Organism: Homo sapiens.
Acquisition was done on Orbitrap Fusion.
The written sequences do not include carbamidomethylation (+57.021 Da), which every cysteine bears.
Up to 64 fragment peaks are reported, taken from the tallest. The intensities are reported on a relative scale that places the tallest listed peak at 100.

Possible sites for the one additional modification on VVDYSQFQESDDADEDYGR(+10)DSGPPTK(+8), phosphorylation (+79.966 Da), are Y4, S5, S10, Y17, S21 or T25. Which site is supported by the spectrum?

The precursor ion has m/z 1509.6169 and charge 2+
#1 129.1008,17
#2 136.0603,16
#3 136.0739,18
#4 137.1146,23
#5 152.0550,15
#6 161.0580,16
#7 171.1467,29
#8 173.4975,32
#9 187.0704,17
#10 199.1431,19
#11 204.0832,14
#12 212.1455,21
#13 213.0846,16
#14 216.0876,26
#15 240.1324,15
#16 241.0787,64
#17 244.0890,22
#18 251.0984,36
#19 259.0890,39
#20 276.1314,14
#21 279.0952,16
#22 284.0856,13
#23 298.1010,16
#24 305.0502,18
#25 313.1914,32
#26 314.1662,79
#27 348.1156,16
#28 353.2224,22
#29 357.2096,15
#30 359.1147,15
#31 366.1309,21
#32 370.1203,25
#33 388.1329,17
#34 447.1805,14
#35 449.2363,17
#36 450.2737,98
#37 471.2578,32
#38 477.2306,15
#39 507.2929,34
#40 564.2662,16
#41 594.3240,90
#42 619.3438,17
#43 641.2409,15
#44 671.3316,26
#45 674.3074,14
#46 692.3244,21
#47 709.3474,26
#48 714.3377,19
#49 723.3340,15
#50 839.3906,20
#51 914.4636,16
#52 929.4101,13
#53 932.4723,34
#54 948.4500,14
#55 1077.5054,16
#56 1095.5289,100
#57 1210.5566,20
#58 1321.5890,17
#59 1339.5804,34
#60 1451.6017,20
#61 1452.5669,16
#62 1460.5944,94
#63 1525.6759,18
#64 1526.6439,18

The modification is assigned to S10: VVDYSQFQES(ph)DDADEDYGR(+10)DSGPPTK(+8). On the basis of b5 at 564.2662 and b7 at 839.3906, the site that fits is S10, not S5. A modification at S10 accounts for b4 at 477.2306, b5 at 564.2662 and b7 at 839.3906, whereas one at Y4 does not. S10 accounts for y10 at 1095.5289, y11 at 1210.5566 and y12 at 1339.5804, which Y17 cannot do.

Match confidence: 0.98
Fragment annotation:
m/z 353.2224: y3
m/z 450.2737: y4
m/z 507.2929: y5
m/z 594.3240: y6
m/z 709.3474: y7
m/z 932.4723: y9
m/z 1095.5289: y10
m/z 1210.5566: y11
m/z 1339.5804: y12
m/z 1525.6759: y14
m/z 199.1431: b2
m/z 314.1662: b3
m/z 477.2306: b4
m/z 564.2662: b5
m/z 692.3244: b6
m/z 839.3906: b7
m/z 137.1146: y1-H2O
m/z 914.4636: y9-H2O
m/z 1077.5054: y10-H2O
m/z 1321.5890: y12-H2O
m/z 1451.6017: y25-NH3(2+)
m/z 674.3074: b6-H2O
m/z 171.1467: a2
m/z 449.2363: a4
m/z 1460.5944: precursor-H3PO4(2+)
m/z 187.0704: DA internal
m/z 251.0984: YS internal
m/z 276.1314: QF internal
m/z 279.0952: DY internal
m/z 136.0739: imm(Y)